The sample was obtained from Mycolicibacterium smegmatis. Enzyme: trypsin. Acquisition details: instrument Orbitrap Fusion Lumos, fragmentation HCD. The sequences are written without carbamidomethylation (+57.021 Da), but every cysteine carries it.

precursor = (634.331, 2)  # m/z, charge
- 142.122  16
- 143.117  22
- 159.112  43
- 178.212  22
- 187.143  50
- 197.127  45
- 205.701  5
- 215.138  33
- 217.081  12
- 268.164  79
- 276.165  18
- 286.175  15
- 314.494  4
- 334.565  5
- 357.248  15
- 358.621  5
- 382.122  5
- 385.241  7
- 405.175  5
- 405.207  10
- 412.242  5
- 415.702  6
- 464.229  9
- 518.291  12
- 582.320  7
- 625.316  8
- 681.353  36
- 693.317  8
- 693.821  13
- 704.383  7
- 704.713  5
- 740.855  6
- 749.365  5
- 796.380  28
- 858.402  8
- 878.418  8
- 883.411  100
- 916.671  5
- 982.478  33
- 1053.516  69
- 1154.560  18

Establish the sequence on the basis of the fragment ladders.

At charge 2+, a precursor m/z of 634.331 gives a neutral mass of 1266.647 Da.

y series, reading in from the C-terminus, initial value water plus a proton (19.018):
y2 276.165: +257.147 = a gap (could be E + K, or R + T, in either order)
y3 405.207: +129.042 = E
y4 518.291: +113.084 = L/I
y5 681.353: +163.062 = Y
y6 796.380: +115.027 = D
y7 883.411: +87.031 = S
y8 982.478: +99.067 = V
y9 1053.516: +71.038 = A
y10 1154.560: +101.044 = T
Difference between MH+ and the last y ion: 113.09 = L/I

Starting from a proton (1.007), the b series reads from the N-terminus:
b2 215.138: +214.131 = a gap (could be L/I + T, in either order)
b3 286.175: +71.037 = A
b4 385.241: +99.066 = V

These singly charged ions give only part of the sequence: LTAVSDYLE(257.147 Da). Any L could be I.

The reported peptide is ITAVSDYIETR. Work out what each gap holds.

Gap 257.147 -> TR (257.149)
Whole peptide: calculated 1266.646 Da, measured 1266.647.

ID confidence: 0.99
Annotated peaks: 276.165 [y2 +TR] | 405.207 [y3 +E] | 518.291 [y4 +I] | 681.353 [y5 +Y] | 796.380 [y6 +D] | 883.411 [y7 +S] | 982.478 [y8 +V] | 1053.516 [y9 +A] | 1154.560 [y10 +T] | 215.138 [b2 +IT] | 286.175 [b3 +A] | 385.241 [b4 +V] | 197.127 [b2-H2O] | 268.164 [b3-H2O] | 187.143 [a2] | 357.248 [a4] | 625.316 [parent-H2O(2+)]